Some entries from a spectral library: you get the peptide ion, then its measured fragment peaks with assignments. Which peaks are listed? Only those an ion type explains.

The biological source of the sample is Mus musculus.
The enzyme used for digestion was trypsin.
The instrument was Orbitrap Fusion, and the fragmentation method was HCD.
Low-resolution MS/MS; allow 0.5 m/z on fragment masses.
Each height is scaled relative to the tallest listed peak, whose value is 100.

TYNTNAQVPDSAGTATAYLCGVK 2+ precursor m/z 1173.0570
237.2(8%) = a2,379.2(11%) = b3,406.3(8%) = y4,
480.2(13%) = b4,519.3(10%) = y5,577.2(10%) = b5-NH3,
647.3(16%) = b6-H2O,648.3(22%) = b6-NH3,665.3(22%) = b6,
682.4(20%) = y6,775.4(14%) = b7-H2O,776.4(22%) = b7-NH3,
777.4(12%) = b7-NH3 isotope,793.4(15%) = b7,874.5(15%) = b8-H2O,
875.4(42%) = b8-NH3,876.4(17%) = b8-NH3 isotope,892.5(26%) = b8,
925.5(9%) = y9,1083.6(18%) = y11,1084.6(9%) = y11 isotope,
1164.3(13%) = parent-H2O++,1241.7(18%) = y13,1242.7(12%) = y13 isotope,
1453.7(100%) = y15,1454.7(84%) = y15 isotope
Conf.: 99%